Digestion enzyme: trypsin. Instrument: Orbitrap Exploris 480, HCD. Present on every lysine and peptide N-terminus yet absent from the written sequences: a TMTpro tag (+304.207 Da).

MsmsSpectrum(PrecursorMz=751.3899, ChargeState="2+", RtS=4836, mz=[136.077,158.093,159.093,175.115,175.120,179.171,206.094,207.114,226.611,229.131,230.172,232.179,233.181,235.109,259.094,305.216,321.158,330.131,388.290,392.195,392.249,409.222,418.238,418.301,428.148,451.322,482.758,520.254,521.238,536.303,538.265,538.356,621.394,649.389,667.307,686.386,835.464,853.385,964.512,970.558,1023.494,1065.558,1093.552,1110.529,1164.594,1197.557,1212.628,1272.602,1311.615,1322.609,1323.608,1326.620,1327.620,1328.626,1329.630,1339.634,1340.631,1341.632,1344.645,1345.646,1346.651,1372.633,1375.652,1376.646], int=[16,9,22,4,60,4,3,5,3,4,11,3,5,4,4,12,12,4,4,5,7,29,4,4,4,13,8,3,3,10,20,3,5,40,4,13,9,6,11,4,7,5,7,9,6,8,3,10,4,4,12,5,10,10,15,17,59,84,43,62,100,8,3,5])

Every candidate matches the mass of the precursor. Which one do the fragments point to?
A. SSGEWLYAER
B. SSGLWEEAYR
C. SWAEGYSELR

Final answer: B, SSGLWEEAYR. Ion types: b and y; matched: 7 for A, 14 for B and 3 for C.

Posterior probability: 99%
Marked peaks: [(136.077, "imm(Y)"), (158.093, "y1-NH3"), (159.093, "imm(W)"), (175.120, "y1"), (305.216, "tag ion"), (321.158, "y2-NH3"), (330.131, "internal EEA"), (392.195, "y3-NH3"), (392.249, "b1"), (409.222, "y3"), (520.254, "y4-H2O"), (521.238, "y4-NH3"), (536.303, "b3"), (538.265, "y4"), (621.394, "a4"), (649.389, "b4"), (667.307, "y5"), (835.464, "b5"), (853.385, "y6"), (964.512, "b6"), (1023.494, "y8"), (1065.558, "a7"), (1093.552, "b7"), (1110.529, "y9"), (1164.594, "b8")]